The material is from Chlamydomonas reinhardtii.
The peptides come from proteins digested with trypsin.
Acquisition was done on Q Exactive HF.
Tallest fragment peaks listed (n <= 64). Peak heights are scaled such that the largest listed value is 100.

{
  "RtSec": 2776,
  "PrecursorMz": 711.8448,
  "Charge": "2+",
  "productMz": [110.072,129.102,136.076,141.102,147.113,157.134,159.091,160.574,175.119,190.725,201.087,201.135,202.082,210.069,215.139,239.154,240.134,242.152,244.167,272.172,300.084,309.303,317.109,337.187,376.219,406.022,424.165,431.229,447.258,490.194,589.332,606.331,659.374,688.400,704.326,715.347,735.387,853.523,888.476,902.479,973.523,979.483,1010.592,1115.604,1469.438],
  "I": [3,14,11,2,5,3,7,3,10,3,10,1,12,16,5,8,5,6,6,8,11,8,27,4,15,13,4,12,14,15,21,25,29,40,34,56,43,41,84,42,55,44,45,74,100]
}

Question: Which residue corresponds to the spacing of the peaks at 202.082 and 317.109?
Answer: The gap is 115.027, which matches aspartate (D), residue mass 115.027.

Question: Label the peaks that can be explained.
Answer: y1-H2O at 129.102 | y1 at 147.113 | b2 at 202.082 | VAA internal at 242.152 | b3-NH3 at 300.084 | b3 at 317.109 | y4 at 376.219 | y5 at 447.258 | y7 at 589.332 | y8 at 688.400 | y10 at 888.476

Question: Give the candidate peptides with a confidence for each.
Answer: SNDFAAEVAAATGAK, probability 99%

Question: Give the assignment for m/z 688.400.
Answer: You are looking at y8 at m/z 688.400, which corresponds to the last 8 residues (VAAATGAK), charge 1+.

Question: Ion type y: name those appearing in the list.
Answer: y1, y4, y5, y7, y8 and y10.

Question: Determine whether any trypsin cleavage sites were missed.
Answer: No missed sites.